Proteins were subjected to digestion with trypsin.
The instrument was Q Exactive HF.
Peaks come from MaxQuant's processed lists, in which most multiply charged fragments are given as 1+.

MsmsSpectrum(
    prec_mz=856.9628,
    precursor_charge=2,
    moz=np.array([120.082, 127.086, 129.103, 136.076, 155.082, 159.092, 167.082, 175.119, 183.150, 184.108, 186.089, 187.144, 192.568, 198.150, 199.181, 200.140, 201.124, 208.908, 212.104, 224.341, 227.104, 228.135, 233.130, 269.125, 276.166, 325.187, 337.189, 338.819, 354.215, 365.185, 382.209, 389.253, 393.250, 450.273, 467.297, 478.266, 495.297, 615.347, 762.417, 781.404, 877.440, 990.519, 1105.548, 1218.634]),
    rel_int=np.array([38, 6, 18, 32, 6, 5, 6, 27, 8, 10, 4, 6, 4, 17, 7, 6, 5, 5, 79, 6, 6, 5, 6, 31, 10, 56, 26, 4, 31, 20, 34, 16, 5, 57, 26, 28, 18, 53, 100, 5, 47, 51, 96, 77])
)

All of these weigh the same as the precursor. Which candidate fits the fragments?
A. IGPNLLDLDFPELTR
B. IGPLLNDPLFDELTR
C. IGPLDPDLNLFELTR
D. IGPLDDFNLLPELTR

Result: A, IGPNLLDLDFPELTR.

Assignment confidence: very strong, 99%
Assignments: y6+ 762.42 | y9+ 1105.55 | PN internal 212.10 | y10+ 1218.63 | PNL internal 325.19 | y5+ 615.35 | y8+ 990.52 | y7+ 877.44 | imm(F) 120.08 | b4+ 382.21 | a4+ 354.22 | GPN internal 269.13 | b5-NH3+ 478.27 | y1+ 175.12 | a5+ 467.30 | b4-NH3+ 365.19 | b5+ 495.30 | y3+ 389.25 | y2+ 276.17 | PN-CO internal 184.11 | NL-CO internal 200.14 | PE internal 227.10 | GP internal 155.08 | GP-CO internal 127.09 | NL internal 228.14